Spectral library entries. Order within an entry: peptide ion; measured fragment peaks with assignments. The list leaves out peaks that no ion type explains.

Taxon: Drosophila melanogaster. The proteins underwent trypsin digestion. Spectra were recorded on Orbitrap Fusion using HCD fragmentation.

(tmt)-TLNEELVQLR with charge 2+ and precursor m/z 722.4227
	158.093 (17) (y1-NH3)
	175.119 (59) (y1)
	214.155 (4) (int. QL-CO)
	228.134 (10) (int. LN)
	230.170 (73) (intact tag)
	242.150 (3) (int. QL)
	244.093 (5) (int. NE)
	271.177 (13) (y2-NH3)
	288.203 (11) (y2)
	303.223 (20) (a1)
	331.218 (43) (b1)
	341.218 (5) (int. LVQ)
	373.136 (8) (int. NEE)
	399.235 (9) (y3-NH3)
	416.262 (10) (y3)
	416.307 (7) (a2)
	426.292 (3) (b2-H2O)
	444.302 (19) (b2)
	486.220 (10) (int. LNEE)
	515.331 (9) (y4)
	530.350 (4) (a3)
	558.345 (21) (b3)
	628.415 (30) (y5)
	659.393 (11) (a4)
	687.388 (37) (b4)
	713.418 (11) (prec-H2O++)
	713.912 (16) (prec-NH3++)
	757.458 (25) (y6)
	788.436 (15) (a5)
	816.431 (100) (b5)
	886.500 (13) (y7)
	901.521 (10) (a6)
	911.506 (3) (b6-H2O)
	929.515 (72) (b6)
	983.517 (9) (y8-NH3)
	1000.543 (28) (y8)
	1028.584 (35) (b7)
	1113.628 (32) (y9)
	1156.642 (15) (b8)
Conf.: 99%

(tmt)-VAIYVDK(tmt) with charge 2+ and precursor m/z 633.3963
	136.076 (2) (imm. Y)
	157.133 (1) (int. AI-CO)
	185.128 (1) (int. AI)
	230.170 (100) (intact tag)
	301.244 (39) (a1)
	329.238 (52) (b1)
	348.192 (3) (int. AIY)
	359.249 (1) (y1-NH3)
	372.281 (8) (a2)
	376.275 (78) (y1)
	378.166 (1) (int. YVD)
	400.276 (65) (b2)
	474.276 (2) (y2-NH3)
	485.365 (10) (a3)
	491.303 (26) (y2)
	513.360 (45) (b3)
	590.372 (24) (y3)
	624.393 (2) (prec-H2O++)
	648.428 (4) (a4)
	676.424 (30) (b4)
	747.497 (2) (a5)
	753.435 (40) (y4)
	775.492 (13) (b5)
	866.520 (17) (y5)
	890.520 (21) (b6)
	937.557 (30) (y6)
Conf.: 99%